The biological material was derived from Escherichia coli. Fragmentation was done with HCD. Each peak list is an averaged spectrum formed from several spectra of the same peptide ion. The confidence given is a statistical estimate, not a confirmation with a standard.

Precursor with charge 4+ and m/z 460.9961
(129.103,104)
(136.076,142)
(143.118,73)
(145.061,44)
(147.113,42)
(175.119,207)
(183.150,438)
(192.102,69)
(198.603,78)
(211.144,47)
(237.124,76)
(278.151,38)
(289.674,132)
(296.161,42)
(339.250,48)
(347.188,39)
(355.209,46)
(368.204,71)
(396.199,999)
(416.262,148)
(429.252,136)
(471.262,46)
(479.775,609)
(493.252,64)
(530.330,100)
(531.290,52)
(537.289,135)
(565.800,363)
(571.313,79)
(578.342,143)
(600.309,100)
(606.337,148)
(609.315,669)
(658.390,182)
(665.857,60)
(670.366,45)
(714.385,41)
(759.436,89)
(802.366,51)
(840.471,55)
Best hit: EGARPISGDTGLRDIQR
Match confidence: very high
Formula: C75H129N27O27; Theoretical neutral mass: 1839.9551 Da; Explained intensity: 76%; Cleavages seen: 11 of 16; Stretches of unproven order: G2-R4, G11-R13, I15-Q16
Peak identities:
(129.103,104) [unknown]
(136.076,142) [unknown]
(143.118,73) [unknown]
(145.061,44) [internal SG]
(147.113,42) [unknown]
(175.119,207) [y1]
(183.150,438) [internal PI-CO]
(192.102,69) [unknown]
(198.603,78) [b4-H2O++]
(211.144,47) [internal PI]
(237.124,76) [unknown]
(278.151,38) [unknown]
(289.674,132) [unknown]
(296.161,42) [unknown]
(339.250,48) [unknown]
(347.188,39) [b7-H2O++]
(355.209,46) [unknown]
(368.204,71) [unknown]
(396.199,999) [b4-H2O]
(416.262,148) [y3]
(429.252,136) [y7++]
(471.262,46) [y8-NH3++]
(479.775,609) [y8++]
(493.252,64) [b5-H2O]
(530.330,100) [unknown]
(531.290,52) [y4]
(537.289,135) [y9++]
(565.800,363) [y10++]
(571.313,79) [y16+++]
(578.342,143) [unknown]
(600.309,100) [y11-H2O++]
(606.337,148) [b6-H2O]
(609.315,669) [y11++]
(658.390,182) [unknown]
(665.857,60) [y12++]
(670.366,45) [y5-NH3]
(714.385,41) [y13++]
(759.436,89) [unknown]
(802.366,51) [unknown]
(840.471,55) [y7-NH3]